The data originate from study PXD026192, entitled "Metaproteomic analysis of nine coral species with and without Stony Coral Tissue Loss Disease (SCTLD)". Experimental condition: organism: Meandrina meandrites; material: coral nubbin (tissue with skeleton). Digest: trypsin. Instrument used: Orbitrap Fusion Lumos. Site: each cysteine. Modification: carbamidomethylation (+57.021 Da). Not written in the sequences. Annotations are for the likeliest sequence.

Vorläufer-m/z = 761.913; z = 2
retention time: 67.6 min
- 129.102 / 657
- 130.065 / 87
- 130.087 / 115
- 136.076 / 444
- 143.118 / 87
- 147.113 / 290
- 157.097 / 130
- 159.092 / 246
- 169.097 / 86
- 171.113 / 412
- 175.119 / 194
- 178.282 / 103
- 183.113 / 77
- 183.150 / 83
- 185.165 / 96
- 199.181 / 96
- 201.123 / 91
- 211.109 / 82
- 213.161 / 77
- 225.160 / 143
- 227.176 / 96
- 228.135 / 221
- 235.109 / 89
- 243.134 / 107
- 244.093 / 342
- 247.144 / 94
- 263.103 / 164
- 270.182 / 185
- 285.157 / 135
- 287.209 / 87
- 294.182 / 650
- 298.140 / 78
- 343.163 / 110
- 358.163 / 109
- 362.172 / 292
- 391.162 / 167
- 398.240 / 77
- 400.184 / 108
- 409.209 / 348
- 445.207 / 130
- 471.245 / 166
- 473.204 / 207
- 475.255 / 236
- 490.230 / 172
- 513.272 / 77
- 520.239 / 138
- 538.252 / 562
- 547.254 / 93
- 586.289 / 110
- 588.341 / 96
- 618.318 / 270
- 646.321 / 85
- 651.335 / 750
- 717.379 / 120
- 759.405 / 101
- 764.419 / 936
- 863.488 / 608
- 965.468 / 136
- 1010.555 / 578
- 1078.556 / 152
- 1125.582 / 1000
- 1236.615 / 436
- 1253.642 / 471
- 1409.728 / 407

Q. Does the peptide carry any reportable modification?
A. No, there is none to report.

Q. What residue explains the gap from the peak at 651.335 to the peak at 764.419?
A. Taking the difference yields 113.084, in agreement with leucine or isoleucine (L/I), residue mass 113.084.

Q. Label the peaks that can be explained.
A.
m/z 147.113: y1
m/z 294.182: y2
m/z 409.209: y3
m/z 538.252: y4
m/z 651.335: y5
m/z 764.419: y6
m/z 863.488: y7
m/z 1010.555: y8
m/z 1125.582: y9
m/z 1253.642: y10
m/z 1409.728: y12
m/z 171.113: b2
m/z 270.182: b3
m/z 398.240: b4
m/z 513.272: b5
m/z 759.405: b7
m/z 129.102: y1-18
m/z 130.087: y1-17
m/z 520.239: y4-18
m/z 1236.615: y10-17
m/z 618.318: y10-18^2+
m/z 143.118: a2
m/z 157.097: internal GV
m/z 185.165: internal VL-28
m/z 199.181: internal LL-28
m/z 213.161: internal VL
m/z 227.176: internal LL
m/z 228.135: internal VQ
m/z 235.109: internal DF-28
m/z 243.134: internal LE
m/z 244.093: internal QD
m/z 247.144: internal FV
m/z 263.103: internal DF
m/z 285.157: internal GVQ
m/z 343.163: internal VQD
m/z 358.163: internal LED
m/z 362.172: internal DFV
m/z 391.162: internal QDF
m/z 400.184: internal GVQD
m/z 471.245: internal LLED
m/z 475.255: internal DFVL
m/z 490.230: internal VQDF

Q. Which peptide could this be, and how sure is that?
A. IGVQDFVLLEDFK [high]

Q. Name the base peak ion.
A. What appears at m/z 1125.582 is y9, namely the last 9 residues (DFVLLEDFK), charge 1+.

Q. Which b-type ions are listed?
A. b2, b3, b4, b5 and b7.